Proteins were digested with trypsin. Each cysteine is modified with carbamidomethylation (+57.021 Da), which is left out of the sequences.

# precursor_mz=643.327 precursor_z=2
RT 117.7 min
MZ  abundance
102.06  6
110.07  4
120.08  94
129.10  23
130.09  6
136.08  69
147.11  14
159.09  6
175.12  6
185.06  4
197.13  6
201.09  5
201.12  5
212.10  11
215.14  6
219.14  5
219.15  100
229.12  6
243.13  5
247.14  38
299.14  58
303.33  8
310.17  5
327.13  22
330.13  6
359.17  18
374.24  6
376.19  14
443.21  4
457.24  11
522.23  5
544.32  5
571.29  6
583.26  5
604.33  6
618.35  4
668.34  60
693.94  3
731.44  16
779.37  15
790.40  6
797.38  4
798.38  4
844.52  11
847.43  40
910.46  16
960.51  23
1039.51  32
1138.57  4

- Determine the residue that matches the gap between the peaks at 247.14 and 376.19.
  gap=129.05; residue=glutamate (E); residue mass=129.04

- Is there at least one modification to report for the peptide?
  No modification to report.

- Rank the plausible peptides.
  FVEIEPNFYK 0.99

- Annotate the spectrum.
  {"y1": 147.11, "y2": 310.17, "y3": 457.24, "y4": 571.29, "y5": 668.34, "y6": 797.38, "y7": 910.46, "y8": 1039.51, "y9": 1138.57, "b2": 247.14, "b3": 376.19, "y1-H2O": 129.10, "y1-NH3": 130.09, "y6-H2O": 779.37, "a2": 219.15, "internal-VE-CO": 201.12, "internal-PN": 212.10, "internal-EI-CO": 215.14, "internal-VE": 229.12, "internal-EI": 243.13, "internal-PNF": 359.17, "internal-PNFY": 522.23, "immonium E": 102.06, "immonium F": 120.08, "immonium Y": 136.08}
Likely co-fragmented peptide: YYIGWTENLK/2 at m/z 643.82, with b2 327.13, y3 374.24, y5 604.33, y6 790.40, y7 847.43, y8 960.51